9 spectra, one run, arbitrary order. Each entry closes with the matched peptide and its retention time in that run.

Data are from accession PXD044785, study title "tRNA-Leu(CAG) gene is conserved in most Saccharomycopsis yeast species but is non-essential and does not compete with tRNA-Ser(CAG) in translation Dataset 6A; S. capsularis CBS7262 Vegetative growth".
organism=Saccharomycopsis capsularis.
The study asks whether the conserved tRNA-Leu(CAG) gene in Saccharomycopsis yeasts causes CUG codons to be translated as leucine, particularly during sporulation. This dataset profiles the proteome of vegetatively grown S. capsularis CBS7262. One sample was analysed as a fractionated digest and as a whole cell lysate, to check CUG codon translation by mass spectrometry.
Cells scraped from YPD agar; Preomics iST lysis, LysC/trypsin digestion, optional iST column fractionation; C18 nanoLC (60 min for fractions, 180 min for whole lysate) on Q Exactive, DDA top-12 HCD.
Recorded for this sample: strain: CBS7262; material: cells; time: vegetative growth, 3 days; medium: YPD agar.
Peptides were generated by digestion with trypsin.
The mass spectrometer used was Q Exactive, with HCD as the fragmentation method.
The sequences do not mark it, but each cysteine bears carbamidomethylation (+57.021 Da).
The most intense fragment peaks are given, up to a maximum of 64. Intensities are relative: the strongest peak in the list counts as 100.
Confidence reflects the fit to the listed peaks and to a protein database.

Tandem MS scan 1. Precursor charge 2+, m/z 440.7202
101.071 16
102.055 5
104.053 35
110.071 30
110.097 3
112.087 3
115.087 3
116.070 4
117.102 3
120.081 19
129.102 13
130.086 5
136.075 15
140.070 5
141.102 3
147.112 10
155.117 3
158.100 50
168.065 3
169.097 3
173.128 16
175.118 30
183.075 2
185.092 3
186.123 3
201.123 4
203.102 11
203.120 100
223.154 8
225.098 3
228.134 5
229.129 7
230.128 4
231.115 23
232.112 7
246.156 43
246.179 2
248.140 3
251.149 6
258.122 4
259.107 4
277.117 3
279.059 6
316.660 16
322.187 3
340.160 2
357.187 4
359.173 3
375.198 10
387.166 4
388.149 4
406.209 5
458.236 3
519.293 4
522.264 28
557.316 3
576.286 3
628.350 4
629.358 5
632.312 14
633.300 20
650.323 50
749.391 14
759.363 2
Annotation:
175.118: y1
246.156: y2
375.198: y3
522.264: y4
650.323: y5
749.391: y6
231.115: b2
359.173: b3
229.129: y2-NH3
357.187: y3-H2O
632.312: y5-H2O
633.300: y5-NH3
316.660: y5-H2O(2+)
203.120: a2
228.134: internal-VQ
259.107: internal-FE-H2O
277.117: internal-FE
101.071: Q immonium
102.055: E immonium
104.053: M immonium
112.087: R-NH3 immonium
120.081: F immonium
Leading candidate: MVQFEAR - secure
Retention time: 41.4 min

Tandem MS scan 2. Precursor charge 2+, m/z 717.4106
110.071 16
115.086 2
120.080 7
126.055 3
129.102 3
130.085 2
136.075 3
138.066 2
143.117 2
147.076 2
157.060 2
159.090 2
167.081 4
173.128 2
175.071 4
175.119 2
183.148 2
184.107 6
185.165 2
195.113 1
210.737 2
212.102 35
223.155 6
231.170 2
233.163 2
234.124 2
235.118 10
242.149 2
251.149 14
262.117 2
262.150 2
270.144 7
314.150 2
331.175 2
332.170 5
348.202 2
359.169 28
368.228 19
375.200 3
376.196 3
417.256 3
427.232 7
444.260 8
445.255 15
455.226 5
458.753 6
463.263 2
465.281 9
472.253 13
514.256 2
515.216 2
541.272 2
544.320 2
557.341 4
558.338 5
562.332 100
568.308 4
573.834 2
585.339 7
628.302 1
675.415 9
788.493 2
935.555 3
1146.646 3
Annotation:
231.170: y2
368.228: y3
465.281: y4
562.332: y5
675.415: y6
788.493: y7
935.555: y8
1146.646: y10
573.834: y10(2+)
175.071: b2
157.060: b2-H2O
270.144: b3-H2O
628.302: b6-H2O
147.076: a2
184.107: internal-PN-CO
195.113: internal-PP
212.102: internal-PN
223.155: internal-HL-CO
234.124: internal-NF-CO
235.118: internal-PH
251.149: internal-HL
262.117: internal-NF
332.170: internal-PPH
348.202: internal-PHL
359.169: internal-PNF
375.200: internal-NFL
445.255: internal-LPPH
472.253: internal-IPNF
585.339: internal-PNFLL
110.071: H immonium
120.080: F immonium
Leading candidate: SSIPNFLLPPHLV - secure
Retention time: 142.1 min

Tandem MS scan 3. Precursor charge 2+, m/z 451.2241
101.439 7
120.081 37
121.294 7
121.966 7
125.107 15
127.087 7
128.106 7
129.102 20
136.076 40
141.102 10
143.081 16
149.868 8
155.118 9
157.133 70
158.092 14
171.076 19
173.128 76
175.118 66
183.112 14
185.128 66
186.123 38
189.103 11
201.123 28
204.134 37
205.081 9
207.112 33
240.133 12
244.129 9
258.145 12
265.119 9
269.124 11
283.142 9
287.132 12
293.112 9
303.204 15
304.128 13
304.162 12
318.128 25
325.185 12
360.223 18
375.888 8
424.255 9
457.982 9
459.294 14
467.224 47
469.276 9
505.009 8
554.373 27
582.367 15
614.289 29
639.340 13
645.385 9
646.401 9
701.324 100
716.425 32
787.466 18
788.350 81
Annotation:
175.118: y1
304.162: y2
467.224: y3
614.289: y4
701.324: y5
788.350: y6
201.123: b2
158.092: y1-NH3
287.132: y2-NH3
183.112: b2-H2O
173.128: a2
265.119: internal-YE-CO
293.112: internal-YE
120.081: F immonium
136.076: Y immonium
Leading candidate: LSSFYER - secure
Retention time: 43.2 min

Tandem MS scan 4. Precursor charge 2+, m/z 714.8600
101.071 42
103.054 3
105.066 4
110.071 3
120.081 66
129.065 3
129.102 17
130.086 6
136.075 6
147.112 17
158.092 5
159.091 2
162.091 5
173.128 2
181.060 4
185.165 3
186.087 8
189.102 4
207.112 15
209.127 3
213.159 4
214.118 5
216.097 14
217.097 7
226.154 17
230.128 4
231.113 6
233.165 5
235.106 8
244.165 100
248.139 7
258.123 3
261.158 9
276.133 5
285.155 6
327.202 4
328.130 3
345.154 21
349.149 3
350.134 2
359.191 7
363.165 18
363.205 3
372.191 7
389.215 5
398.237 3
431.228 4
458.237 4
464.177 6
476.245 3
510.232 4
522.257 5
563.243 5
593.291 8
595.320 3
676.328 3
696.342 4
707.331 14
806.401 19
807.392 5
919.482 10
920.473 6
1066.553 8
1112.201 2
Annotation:
147.112: y1
244.165: y2
359.191: y3
522.257: y4
593.291: y5
707.331: y6
806.401: y7
919.482: y8
1066.553: y9
235.106: b2
363.165: b3
510.232: b4
129.102: y1-H2O
130.086: y1-NH3
226.154: y2-H2O
217.097: b2-H2O
345.154: b3-H2O
207.112: a2
158.092: internal-NA-CO
185.165: internal-LV-CO
186.087: internal-NA
213.159: internal-LV
214.118: internal-VN
216.097: internal-SQ
233.165: internal-FL-CO
248.139: internal-QF-CO
261.158: internal-FL
276.133: internal-QF
285.155: internal-VNA
327.202: internal-LVN
349.149: internal-NAY
350.134: internal-AYD
389.215: internal-QFL
398.237: internal-LVNA
464.177: internal-NAYD
476.245: internal-SQFL
101.071: Q immonium
120.081: F immonium
136.075: Y immonium
Leading candidate: FSQFLVNAYDPK - secure
Retention time: 97.3 min

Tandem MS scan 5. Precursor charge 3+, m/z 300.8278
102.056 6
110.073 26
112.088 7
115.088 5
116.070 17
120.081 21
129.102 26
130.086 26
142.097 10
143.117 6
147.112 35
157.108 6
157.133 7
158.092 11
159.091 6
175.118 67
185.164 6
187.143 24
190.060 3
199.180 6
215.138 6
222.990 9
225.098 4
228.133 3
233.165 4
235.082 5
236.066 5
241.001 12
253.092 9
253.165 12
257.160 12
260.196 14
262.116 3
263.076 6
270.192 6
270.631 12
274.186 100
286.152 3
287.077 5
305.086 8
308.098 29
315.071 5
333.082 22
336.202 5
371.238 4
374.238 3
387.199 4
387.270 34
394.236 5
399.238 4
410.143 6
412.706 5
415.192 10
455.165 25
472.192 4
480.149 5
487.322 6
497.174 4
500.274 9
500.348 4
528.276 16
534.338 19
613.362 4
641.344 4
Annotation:
175.118: y1
274.186: y2
387.270: y3
534.338: y4
336.202: y5(2+)
157.108: y1-H2O
158.092: y1-NH3
257.160: y2-NH3
497.174: b4-NH3
110.073: H immonium
120.081: F immonium
Leading candidate: NDHFIVR - secure
Retention time: 28.8 min

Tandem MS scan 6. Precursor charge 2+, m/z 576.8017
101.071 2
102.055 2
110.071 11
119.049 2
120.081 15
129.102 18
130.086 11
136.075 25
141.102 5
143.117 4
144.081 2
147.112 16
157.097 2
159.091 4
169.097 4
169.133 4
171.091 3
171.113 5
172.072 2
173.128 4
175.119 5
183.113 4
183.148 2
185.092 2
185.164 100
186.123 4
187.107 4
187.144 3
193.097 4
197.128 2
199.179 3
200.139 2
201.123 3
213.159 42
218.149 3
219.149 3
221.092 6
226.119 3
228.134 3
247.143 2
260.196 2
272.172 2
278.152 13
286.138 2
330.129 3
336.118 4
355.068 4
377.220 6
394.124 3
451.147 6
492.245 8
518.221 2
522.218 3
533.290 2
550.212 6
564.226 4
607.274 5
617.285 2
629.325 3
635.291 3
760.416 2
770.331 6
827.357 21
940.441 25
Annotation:
147.112: y1
278.152: y2
377.220: y3
492.245: y4
607.274: y5
770.331: y6
827.357: y7
940.441: y8
213.159: b2
129.102: y1-H2O
130.086: y1-NH3
185.164: a2
143.117: internal-LG-CO
171.113: internal-LG
193.097: internal-GY-CO
221.092: internal-GY
330.129: internal-DDV
336.118: internal-GYD
394.124: internal-YDD
451.147: internal-GYDD
136.075: Y immonium
Leading candidate: IVLGYDDVMK - secure
Retention time: 90.8 min

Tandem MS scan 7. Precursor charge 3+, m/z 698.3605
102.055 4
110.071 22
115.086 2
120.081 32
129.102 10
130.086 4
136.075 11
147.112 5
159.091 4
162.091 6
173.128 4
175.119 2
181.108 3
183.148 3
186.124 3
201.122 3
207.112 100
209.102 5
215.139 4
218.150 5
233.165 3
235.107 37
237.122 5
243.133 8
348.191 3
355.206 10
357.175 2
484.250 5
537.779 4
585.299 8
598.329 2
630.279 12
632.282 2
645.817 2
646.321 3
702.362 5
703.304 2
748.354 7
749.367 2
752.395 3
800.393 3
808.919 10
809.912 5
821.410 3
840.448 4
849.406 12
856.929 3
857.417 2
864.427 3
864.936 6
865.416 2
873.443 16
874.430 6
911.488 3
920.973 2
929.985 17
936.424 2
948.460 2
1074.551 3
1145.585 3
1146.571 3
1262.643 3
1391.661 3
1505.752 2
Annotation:
147.112: y1
218.150: y2
355.206: y3
484.250: y4
585.299: y5
748.354: y6
849.406: y7
645.817: y11(2+)
702.362: y12(2+)
808.919: y14(2+)
873.443: y15(2+)
929.985: y16(2+)
235.107: b2
348.191: b3
1074.551: b9
537.779: b9(2+)
1145.585: b10
129.102: y1-H2O
130.086: y1-NH3
201.122: y2-NH3
864.427: y15-H2O(2+)
864.936: y15-NH3(2+)
920.973: y16-H2O(2+)
207.112: a2
181.108: internal-HA-CO
209.102: internal-HA
215.139: internal-LE-CO
243.133: internal-LE
357.175: internal-LEN
102.055: E immonium
110.071: H immonium
120.081: F immonium
136.075: Y immonium
646.321: y11(2+) iso1
Leading candidate: SFLENVIRDAVTYTEHAK - secure
Retention time: 159.0 min

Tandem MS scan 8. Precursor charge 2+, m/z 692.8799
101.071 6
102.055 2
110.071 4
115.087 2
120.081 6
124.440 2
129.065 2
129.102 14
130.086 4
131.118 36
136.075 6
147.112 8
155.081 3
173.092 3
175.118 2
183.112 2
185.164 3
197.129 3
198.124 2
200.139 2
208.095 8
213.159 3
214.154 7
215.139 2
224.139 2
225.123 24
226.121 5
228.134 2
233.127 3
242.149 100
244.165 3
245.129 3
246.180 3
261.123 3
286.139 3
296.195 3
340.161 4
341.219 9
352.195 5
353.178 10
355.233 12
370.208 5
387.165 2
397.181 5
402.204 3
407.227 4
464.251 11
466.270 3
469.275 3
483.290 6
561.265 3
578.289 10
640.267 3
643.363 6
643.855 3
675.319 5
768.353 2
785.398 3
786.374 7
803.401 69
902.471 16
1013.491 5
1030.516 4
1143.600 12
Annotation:
147.112: y1
407.227: y3
464.251: y4
578.289: y5
803.401: y7
402.204: y7(2+)
902.471: y8
1143.600: y10
242.149: b2
355.233: b3
483.290: b4
129.102: y1-H2O
130.086: y1-NH3
561.265: y5-NH3
786.374: y7-NH3
1013.491: y9-NH3
224.139: b2-H2O
225.123: b2-NH3
214.154: a2
155.081: internal-GP
197.129: internal-VP
200.139: internal-QV-CO
228.134: internal-QV
233.127: internal-PY-CO
261.123: internal-PY
340.161: internal-PQN
341.219: internal-LQV
370.208: internal-QLQ
397.181: internal-PQNG
469.275: internal-QLQV
101.071: Q immonium
136.075: Y immonium
Leading candidate: LQLQVPQNGPYK - secure
Retention time: 75.3 min

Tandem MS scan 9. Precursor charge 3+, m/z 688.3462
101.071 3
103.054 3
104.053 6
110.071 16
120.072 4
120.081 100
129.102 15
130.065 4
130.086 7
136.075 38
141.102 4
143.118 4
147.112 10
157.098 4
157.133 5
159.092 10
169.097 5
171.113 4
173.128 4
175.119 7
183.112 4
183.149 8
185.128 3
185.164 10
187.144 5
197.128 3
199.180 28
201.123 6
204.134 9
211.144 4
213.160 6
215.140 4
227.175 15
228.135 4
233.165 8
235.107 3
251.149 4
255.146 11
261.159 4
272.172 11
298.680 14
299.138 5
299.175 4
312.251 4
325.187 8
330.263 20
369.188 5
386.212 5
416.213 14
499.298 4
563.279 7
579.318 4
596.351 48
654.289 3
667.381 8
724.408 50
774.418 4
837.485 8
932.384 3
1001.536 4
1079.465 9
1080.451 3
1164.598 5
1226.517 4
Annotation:
175.119: y1
272.172: y2
386.212: y3
499.298: y4
596.351: y5
298.680: y5(2+)
667.381: y6
724.408: y7
837.485: y8
932.384: b8
1079.465: b9
1226.517: b10
255.146: y2-NH3
369.188: y3-NH3
579.318: y5-NH3
141.102: internal-AP-CO
143.118: internal-LG-CO
169.097: internal-AP
171.113: internal-LG
183.149: internal-PL-CO
211.144: internal-PL
228.135: internal-LN
233.165: internal-FL-CO
251.149: internal-HI
261.159: internal-FL
325.187: internal-PLN
104.053: M immonium
110.071: H immonium
120.081: F immonium
136.075: Y immonium
Leading candidate: MTGNHIYDFFLGAPLNPR - secure
Retention time: 135.8 min